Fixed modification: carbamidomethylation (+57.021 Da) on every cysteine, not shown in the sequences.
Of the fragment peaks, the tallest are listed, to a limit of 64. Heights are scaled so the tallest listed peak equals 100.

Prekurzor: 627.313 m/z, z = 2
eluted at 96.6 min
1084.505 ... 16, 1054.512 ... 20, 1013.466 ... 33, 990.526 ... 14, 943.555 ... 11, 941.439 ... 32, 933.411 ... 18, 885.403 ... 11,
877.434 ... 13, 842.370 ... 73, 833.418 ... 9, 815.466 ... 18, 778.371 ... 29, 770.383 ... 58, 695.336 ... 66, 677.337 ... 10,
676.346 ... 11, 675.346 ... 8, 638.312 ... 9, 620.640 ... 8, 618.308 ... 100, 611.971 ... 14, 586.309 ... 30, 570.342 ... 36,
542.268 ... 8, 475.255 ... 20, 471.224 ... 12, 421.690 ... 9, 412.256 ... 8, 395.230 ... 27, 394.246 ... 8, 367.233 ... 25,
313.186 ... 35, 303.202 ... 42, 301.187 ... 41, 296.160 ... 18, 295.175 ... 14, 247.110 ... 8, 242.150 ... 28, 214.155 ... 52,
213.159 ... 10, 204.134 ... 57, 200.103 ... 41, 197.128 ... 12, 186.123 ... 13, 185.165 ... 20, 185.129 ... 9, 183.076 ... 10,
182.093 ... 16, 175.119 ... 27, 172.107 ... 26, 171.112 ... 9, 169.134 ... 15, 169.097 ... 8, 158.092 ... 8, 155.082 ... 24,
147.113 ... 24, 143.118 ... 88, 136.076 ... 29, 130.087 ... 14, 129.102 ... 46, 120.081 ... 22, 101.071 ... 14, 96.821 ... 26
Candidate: QALVM(+15.99)GYGDVGK, probability 99%
Modified residues: oxidation on M5; Cleavages seen: 9 of 11; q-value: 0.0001; Neutral mass: 1252.611 Da; Residues the ladder does not order: Q1-A2, G8-D9
Peak identities: y1 147.113; y2 204.134; y3 303.202; y5 475.255; y6 638.312; y7 695.336; y8 842.370; y8^2+ 421.690; y9 941.439; y9^2+ 471.224; y10 1054.512; b2 200.103; b3 313.186; b4 412.256; y1-18 129.102; y1-17 130.087; y2-18 186.123; y8-64 778.371; y10-64 990.526; b2-18 182.093; b2-17 183.076; b3-18 295.175; b3-17 296.160; b4-18 394.246; b4-17 395.230; b5-17 542.268; b9-18 933.411; a1 101.071; a2 172.107; parent-18^2+ 618.308; AL internal 185.129; LV-28 internal 185.165; LV internal 213.159; VM(+15.99) internal 247.110; imm(Y) 136.076

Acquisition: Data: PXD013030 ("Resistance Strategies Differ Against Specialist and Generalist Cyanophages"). The sample: organism: Synechococcus; treatment: uninfected. Digest: trypsin. The peptide ions were fragmented by HCD; the mass spectrometer was Q Exactive.